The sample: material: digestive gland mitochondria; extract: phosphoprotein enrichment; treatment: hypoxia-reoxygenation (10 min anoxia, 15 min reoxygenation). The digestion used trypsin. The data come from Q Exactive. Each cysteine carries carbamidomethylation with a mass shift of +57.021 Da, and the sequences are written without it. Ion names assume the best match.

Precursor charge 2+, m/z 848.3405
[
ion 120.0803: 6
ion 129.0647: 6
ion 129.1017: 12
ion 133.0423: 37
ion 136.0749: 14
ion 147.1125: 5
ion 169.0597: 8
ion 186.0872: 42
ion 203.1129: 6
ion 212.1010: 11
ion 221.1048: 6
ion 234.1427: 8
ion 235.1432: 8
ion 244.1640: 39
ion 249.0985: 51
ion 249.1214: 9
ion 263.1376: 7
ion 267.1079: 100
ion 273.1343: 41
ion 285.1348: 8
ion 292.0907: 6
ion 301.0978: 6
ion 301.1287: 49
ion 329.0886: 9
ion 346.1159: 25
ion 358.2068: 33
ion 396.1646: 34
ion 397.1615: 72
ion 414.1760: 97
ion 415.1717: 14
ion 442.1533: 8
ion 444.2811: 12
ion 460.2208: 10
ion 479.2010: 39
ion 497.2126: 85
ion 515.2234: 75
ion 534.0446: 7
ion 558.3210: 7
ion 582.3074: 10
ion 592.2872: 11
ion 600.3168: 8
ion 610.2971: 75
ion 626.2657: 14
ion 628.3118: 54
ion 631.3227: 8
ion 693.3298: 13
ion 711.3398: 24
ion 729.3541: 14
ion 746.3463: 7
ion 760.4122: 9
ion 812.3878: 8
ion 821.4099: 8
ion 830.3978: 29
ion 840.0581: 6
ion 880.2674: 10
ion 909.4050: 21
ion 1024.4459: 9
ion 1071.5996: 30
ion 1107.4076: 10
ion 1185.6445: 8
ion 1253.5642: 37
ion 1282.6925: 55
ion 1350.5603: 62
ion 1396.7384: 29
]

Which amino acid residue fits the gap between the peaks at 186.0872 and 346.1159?
A residue mass of 160.0306, that of cysteine (C) with carbamidomethylation, matches the observed gap of 160.0287.

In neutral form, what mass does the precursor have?
Mass (neutral) 1694.666 Da, computed as (m/z − 1.00728) × 2.

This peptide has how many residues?
Residue count: 14.

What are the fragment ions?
[(147.1125, "y1 +K"), (244.1640, "y2 +P"), (358.2068, "y3 +N"), (631.3227, "y5 +CI"), (746.3463, "y6 +D"), (909.4050, "y7 +Y"), (1024.4459, "y8 +D"), (1350.5603, "y11 +PDN"), (186.0872, "b2 +GQ"), (346.1159, "b3 +C"), (129.1017, "y1-H2O"), (169.0597, "b2-NH3"), (329.0886, "b3-NH3"), (133.0423, "imm C(cam)"), (136.0749, "imm Y")]

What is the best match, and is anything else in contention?
- GQCPDNDYDCINPK | 99%

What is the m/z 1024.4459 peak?
The identity of the m/z 1024.4459 peak is y8: the last 8 residues (DYDCINPK), charge 1+.

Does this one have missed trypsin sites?
Count: 0.

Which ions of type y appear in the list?
y1, y2, y3, y5, y6, y7, y8 and y11.